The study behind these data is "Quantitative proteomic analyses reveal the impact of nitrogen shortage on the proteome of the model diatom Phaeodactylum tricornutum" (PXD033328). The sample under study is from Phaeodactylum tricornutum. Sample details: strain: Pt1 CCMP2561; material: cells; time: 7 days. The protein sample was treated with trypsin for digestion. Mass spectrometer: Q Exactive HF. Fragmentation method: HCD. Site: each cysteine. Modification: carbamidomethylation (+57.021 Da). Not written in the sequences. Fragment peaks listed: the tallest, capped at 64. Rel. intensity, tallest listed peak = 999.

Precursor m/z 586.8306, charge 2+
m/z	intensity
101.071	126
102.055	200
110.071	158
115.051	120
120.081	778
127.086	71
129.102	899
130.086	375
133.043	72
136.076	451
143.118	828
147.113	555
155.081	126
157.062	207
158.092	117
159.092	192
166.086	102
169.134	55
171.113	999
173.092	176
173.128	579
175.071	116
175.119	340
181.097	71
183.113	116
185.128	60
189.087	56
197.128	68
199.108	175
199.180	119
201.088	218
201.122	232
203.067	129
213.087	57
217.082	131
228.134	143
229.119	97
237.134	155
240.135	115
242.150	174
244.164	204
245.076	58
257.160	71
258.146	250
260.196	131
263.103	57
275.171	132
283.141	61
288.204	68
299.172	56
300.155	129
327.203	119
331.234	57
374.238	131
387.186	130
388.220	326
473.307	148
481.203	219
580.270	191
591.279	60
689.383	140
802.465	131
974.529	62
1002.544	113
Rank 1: AVAELTDVVQK
Match probability: 99%
Chemical formula: C51H89N13O18 | Precursor mass error: +1.5 ppm | Explained intensity: 43% | Bonds covered: 8 of 10 | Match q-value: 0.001 | Observed mass: 1171.647 Da | Order not shown by the fragments: A1-V2, T6-D7
Annotated peaks: 147.113 = y1; 275.171 = y2; 374.238 = y3; 473.307 = y4; 689.383 = y6; 802.465 = y7; 1002.544 = y9; 171.113 = b2; 242.150 = b3; 129.102 = y1-H2O; 130.086 = y1-NH3; 257.160 = y2-H2O; 258.146 = y2-NH3; 143.118 = a2; 300.155 = internal-VAE; 327.203 = internal-VVQ; 101.071 = immonium Q; 102.055 = immonium E